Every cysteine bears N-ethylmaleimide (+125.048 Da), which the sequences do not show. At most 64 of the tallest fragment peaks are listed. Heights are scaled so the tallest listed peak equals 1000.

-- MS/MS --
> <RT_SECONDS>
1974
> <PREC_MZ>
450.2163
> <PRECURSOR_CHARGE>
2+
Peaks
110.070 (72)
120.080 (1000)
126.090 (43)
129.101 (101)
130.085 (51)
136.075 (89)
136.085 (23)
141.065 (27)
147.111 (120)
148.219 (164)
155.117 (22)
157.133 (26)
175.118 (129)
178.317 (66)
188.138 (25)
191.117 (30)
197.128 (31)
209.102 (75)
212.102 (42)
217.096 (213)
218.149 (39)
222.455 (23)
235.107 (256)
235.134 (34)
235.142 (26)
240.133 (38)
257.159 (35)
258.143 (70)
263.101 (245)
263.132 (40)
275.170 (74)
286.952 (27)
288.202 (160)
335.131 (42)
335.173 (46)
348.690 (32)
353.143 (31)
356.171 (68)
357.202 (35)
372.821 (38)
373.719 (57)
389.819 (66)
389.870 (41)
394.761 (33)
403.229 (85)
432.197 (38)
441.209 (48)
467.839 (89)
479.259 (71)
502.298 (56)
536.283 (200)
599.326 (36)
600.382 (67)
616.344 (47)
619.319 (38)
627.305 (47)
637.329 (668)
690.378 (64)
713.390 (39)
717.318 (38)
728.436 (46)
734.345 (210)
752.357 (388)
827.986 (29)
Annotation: 120.080 = imm. F, 129.101 = y1-H2O, 130.085 = y1-NH3, 147.111 = y1, 235.107 = a2, 240.133 = y4²⁺, 257.159 = y2-H2O, 258.143 = y2-NH3, 263.101 = b2, 275.170 = y2, 441.209 = precursor-H2O²⁺, 479.259 = y4, 536.283 = y5, 619.319 = y6-H2O, 637.329 = y6, 734.345 = y7-H2O, 752.357 = y7
Best match: FDTGGFQK (0.99)
Matched intensity: 58%; Cleavages seen: 6 of 7; Measured neutral mass: 898.418 Da

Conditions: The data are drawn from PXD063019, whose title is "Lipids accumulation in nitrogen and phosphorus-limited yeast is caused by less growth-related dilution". Species in the dataset: Yarrowia lipolytica and Rhodotorula toruloides. Conditions of this sample: strain: IFO0880; material: cells; method: label-free data-dependent acquisition, Orbitrap Fusion Lumos. Digestion was done with trypsin. Precursor fragmentation: HCD.